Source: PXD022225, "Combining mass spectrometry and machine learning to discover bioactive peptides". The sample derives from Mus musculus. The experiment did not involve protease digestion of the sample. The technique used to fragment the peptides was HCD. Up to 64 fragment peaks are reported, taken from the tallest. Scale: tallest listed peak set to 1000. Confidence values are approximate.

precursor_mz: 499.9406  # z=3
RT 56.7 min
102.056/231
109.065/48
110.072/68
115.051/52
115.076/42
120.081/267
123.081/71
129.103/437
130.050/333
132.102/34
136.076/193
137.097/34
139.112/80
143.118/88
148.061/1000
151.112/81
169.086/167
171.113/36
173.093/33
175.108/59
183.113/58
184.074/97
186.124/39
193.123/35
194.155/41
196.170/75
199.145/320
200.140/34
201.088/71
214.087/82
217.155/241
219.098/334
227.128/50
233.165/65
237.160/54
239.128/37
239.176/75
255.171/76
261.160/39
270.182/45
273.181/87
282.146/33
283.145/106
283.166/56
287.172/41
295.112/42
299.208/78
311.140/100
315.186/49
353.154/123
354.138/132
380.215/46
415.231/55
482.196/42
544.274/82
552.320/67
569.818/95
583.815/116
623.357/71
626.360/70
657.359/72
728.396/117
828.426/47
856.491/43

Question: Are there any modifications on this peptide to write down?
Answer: No, none to report.

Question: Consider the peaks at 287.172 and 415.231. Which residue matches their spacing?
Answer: The distance between the peaks is 128.059, which fits the residue mass of glutamine (Q), 128.059.

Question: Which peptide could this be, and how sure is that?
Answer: TGKQELAKYFLAE, 0.99

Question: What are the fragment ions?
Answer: [(148.061, "y1+"), (219.098, "y2+"), (287.172, "b3+"), (415.231, "b4+"), (544.274, "b5+"), (657.359, "b6+"), (728.396, "b7+"), (856.491, "b8+"), (583.815, "b10++"), (130.050, "y1-H2O+"), (201.088, "y2-H2O+"), (552.320, "internal KYFL"), (102.056, "E immonium"), (120.081, "F immonium"), (136.076, "Y immonium")]

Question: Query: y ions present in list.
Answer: y1 and y2.

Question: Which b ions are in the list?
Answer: b3, b4, b5, b6, b7, b8 and b10.

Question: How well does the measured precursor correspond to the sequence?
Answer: Using the theoretical m/z of 499.9364, one obtains an error of +8.3 ppm.